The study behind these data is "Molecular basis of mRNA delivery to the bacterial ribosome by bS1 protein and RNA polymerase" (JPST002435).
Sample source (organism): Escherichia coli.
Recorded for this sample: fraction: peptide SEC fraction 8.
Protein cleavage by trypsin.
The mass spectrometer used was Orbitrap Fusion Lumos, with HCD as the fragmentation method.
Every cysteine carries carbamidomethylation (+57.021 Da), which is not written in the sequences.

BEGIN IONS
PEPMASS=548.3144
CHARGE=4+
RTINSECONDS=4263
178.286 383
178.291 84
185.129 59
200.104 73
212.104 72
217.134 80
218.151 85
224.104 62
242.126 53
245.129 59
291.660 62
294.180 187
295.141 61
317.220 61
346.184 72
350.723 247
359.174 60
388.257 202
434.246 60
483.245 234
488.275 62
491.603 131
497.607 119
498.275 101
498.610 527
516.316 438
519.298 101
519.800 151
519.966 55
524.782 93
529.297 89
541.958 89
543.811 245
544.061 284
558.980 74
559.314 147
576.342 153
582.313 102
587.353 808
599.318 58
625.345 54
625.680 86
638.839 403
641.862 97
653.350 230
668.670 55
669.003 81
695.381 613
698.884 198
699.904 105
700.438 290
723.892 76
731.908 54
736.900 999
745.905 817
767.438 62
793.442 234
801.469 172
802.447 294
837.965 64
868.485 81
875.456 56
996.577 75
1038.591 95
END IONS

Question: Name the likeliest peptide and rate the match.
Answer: ERVVDQLAHIDLTLAQAVAK
ID confidence: almost certain, 99%

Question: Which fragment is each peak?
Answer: 218.151 is y2; 317.220 is y3; 388.257 is y4; 516.316 is y5; 587.353 is y6; 294.180 is y6++; 700.438 is y7; 350.723 is y7++; 599.318 is b5; 524.782 is b9++; 638.839 is b11++; 695.381 is b12++; 745.905 is b13++; 497.607 is b13+++; 802.447 is b14++; 837.965 is b15++; 558.980 is b15+++; 625.345 is b17+++; 736.900 is b13-H2O++; 793.442 is b14-H2O++; 543.811 is p-H2O++++; 544.061 is p-NH3++++; 185.129 is internal LA; 200.104 is internal AQ; 559.314 is b15+++ isotope; 625.680 is b17+++ isotope

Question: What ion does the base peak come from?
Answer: The peak at m/z 736.900 comes from b13-H2O++, that is, the first 13 residues (ERVVDQLAHIDLT), charge 2+ after loss of water.